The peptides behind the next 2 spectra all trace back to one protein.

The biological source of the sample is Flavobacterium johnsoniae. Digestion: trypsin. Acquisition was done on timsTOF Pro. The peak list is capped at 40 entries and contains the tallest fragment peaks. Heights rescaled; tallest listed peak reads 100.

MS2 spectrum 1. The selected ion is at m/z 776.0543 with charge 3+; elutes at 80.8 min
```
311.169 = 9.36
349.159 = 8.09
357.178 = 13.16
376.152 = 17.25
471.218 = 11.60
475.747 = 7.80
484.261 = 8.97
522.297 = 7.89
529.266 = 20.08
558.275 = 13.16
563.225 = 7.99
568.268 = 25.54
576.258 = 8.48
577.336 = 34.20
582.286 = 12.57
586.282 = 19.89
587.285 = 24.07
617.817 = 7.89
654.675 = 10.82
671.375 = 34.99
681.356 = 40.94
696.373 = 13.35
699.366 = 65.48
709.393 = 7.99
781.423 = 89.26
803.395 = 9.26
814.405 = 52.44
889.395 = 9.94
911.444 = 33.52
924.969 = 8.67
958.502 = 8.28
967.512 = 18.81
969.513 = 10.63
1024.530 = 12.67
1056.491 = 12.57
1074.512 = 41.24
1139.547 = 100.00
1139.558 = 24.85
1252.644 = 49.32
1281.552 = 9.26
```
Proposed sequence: EAGVTAGLPDYIN[Deamidated]GWGFMVVTK
Est. probability: 99%
Annotation: b4 357.178, internal-PDY 376.152, y8-NH3(2+) 475.747, y8(2+) 484.261, b6 529.266, b7-H2O 568.268, y5 577.336, b7 586.282, y11-H2O(2+) 617.817, a8 671.375, b8-H2O 681.356, b8 699.366, y7 781.423, y14(2+) 814.405, b10 911.444, y8 967.512, y9 1024.530, b11-H2O 1056.491, b11 1074.512, y10 1139.558, y11 1252.644

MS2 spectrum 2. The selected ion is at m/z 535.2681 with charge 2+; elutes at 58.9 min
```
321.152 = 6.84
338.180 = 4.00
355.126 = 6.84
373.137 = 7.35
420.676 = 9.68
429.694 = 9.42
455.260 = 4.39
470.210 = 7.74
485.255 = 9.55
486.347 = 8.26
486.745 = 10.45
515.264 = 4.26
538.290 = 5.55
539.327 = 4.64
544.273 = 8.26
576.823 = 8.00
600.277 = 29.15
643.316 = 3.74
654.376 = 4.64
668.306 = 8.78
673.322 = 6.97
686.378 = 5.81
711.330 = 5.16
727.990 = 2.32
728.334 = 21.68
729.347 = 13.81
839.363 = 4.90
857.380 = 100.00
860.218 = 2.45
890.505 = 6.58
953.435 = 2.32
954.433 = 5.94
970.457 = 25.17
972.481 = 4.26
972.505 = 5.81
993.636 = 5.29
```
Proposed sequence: VLEQDFYR
Est. probability: 99%
Annotation: y2-NH3 321.152, y2 338.180, internal-EQD-H2O 355.126, internal-EQD 373.137, y6-NH3(2+) 420.676, y3 485.255, y4 600.277, y5 728.334, y6-H2O 839.363, y6 857.380, y7-NH3 953.435, y7 970.457

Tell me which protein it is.
Starch-binding associating with outer membrane (SAMN05444388_101373, A0A1M5GES7).

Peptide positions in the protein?
VLEQDFYR (36-43), EAGVTAGLPDYINGWGFMVVTK (315-336).

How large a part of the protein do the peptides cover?
The sequence coverage is 30 of 511 residues, equal to 6%.